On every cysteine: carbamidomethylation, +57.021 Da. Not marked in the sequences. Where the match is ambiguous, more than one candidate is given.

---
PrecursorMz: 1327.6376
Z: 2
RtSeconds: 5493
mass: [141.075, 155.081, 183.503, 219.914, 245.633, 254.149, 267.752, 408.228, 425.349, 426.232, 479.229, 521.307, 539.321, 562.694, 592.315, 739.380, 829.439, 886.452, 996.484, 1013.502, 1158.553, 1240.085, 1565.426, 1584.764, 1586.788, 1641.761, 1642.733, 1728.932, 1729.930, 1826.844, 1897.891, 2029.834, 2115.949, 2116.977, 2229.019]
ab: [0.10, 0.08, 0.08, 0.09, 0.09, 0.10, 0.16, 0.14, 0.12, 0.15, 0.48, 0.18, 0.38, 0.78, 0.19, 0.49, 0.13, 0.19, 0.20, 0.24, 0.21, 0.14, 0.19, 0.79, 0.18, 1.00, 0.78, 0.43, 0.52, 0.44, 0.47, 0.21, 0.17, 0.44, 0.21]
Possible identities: {"TGPGILSMANAGPNTNGSQFFICTAK": "good, 90%"}
Formula: C114H180N32O37S2; Mass error: -0.8 ppm; Intensity explained: 58%; From protein: Peptidyl-prolyl cis-trans isomerase A (PPIA, P62937); Position in protein: 93-118; Residues the ladder does not order: T1-I5, S7-M8, N10-A11, P13-N16, G17-Q19, C23-K26
Fragment ions:
| m/z | ion |
|---|---|
| 155.081 | int GP |
| 408.228 | b5-H2O |
| 426.232 | b5 |
| 479.229 | y4 |
| 521.307 | b6-H2O |
| 539.321 | b6 |
| 592.315 | y5 |
| 739.380 | y6 |
| 886.452 | y7 |
| 996.484 | b11-NH3 |
| 1013.502 | b11 |
| 1158.553 | y10 |
| 1240.085 | y24-NH3 2+ |
| 1584.764 | y14 |
| 1641.761 | y15 |
| 1826.844 | y17 |
| 1897.891 | y18 |
| 2115.949 | y20 |
| 2229.019 | y21 |

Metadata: Source organism: Homo sapiens. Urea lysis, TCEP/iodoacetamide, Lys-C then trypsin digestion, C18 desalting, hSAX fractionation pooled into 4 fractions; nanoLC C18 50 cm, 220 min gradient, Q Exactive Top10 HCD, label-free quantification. Recorded for this sample: strain: NB4; material: cells; medium: RPMI-1640; method: label-free nanoLC-MS/MS, Q Exactive, Top10 HCD. How were the ions fragmented? By HCD.